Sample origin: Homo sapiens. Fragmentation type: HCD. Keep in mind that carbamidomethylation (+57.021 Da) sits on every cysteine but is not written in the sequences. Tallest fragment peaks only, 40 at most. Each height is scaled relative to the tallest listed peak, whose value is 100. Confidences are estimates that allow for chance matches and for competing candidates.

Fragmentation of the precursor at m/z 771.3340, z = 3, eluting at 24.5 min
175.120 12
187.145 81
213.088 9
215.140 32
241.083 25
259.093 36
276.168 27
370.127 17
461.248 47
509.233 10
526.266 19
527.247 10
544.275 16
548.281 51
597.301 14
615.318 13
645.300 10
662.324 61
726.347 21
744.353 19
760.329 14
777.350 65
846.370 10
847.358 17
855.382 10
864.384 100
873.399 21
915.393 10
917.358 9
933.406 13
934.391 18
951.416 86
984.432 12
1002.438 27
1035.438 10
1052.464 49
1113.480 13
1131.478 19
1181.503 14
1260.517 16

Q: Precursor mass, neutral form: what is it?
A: Multiplying (m/z − 1.00728) by 3 gives a neutral mass of 2310.980 Da.

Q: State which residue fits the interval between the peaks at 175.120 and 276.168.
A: The gap amounts to 101.048; the matching residue is threonine (T) at residue mass 101.048.

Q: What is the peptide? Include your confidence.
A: TLGSGQAEEEEETSSDNSGQTR, 99%

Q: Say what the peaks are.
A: 175.120 y1, 276.168 y2, 461.248 y4, 548.281 y5, 662.324 y6, 777.350 y7, 864.384 y8, 951.416 y9, 1052.464 y10, 1181.503 y11, 215.140 b2, 544.275 b6, 615.318 b7, 744.353 b8, 873.399 b9, 1002.438 b10, 1131.478 b11, 1260.517 b12, 645.300 y6-NH3, 760.329 y7-NH3, 846.370 y8-H2O, 847.358 y8-NH3, 933.406 y9-H2O, 934.391 y9-NH3, 1035.438 y10-NH3, 526.266 b6-H2O, 527.247 b6-NH3, 597.301 b7-H2O, 726.347 b8-H2O, 855.382 b9-H2O, 984.432 b10-H2O, 1113.480 b11-H2O, 187.145 a2, 241.083 internal EE-H2O, 259.093 internal EE

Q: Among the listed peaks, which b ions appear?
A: b2, b6, b7, b8, b9, b10, b11 and b12.

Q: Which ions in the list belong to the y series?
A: y1, y2, y4, y5, y6, y7, y8, y9, y10 and y11.